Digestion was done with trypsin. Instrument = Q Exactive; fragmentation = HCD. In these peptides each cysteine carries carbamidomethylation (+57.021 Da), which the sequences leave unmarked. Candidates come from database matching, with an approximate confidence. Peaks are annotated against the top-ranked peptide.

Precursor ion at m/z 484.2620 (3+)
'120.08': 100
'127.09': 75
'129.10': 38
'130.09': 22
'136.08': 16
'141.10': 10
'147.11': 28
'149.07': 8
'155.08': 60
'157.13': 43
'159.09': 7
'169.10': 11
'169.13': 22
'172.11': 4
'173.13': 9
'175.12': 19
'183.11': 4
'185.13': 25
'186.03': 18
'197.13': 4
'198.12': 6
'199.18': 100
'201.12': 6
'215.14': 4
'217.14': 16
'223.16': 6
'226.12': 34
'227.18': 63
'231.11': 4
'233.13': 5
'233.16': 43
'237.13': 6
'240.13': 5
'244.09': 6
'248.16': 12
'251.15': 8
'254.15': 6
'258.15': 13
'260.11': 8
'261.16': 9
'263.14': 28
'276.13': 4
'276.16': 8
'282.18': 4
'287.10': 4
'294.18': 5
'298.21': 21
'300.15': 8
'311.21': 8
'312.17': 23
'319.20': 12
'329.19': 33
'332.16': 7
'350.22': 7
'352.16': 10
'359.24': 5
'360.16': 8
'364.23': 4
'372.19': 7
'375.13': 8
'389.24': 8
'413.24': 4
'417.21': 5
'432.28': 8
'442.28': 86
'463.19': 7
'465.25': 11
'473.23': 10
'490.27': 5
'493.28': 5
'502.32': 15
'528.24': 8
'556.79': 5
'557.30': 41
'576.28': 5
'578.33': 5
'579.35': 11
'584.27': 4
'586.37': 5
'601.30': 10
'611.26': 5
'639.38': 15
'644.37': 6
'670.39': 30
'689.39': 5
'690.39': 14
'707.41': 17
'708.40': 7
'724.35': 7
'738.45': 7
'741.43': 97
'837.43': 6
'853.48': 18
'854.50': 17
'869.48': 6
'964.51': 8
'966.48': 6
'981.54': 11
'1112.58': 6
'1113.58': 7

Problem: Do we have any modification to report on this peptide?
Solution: No modifications to list.

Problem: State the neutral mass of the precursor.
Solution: By the relation M = (m/z − 1.00728) × 3, M is 1449.764 Da.

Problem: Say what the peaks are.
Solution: 147.11 [y1] | 276.16 [y2] | 389.24 [y3] | 502.32 [y4] | 639.38 [y5] | 738.45 [y6] | 853.48 [y7] | 981.54 [y8] | 1112.58 [y9] | 556.79 [y9++] | 155.08 [b2] | 226.12 [b3] | 129.10 [y1-H2O] | 130.09 [y1-NH3] | 258.15 [y2-H2O] | 964.51 [y8-NH3] | 127.09 [a2] | 198.12 [a3] | 282.18 [int(PAL)] | 350.22 [int(VHL)] | 352.16 [int(DVH)] | 364.23 [int(HLL)] | 375.13 [int(MQD)] | 465.25 [int(DVHL)] | 493.28 [int(HLLE)] | 1113.58 [y9 isotope]

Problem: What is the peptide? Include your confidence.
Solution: GPALMQDVHLLEK - 99%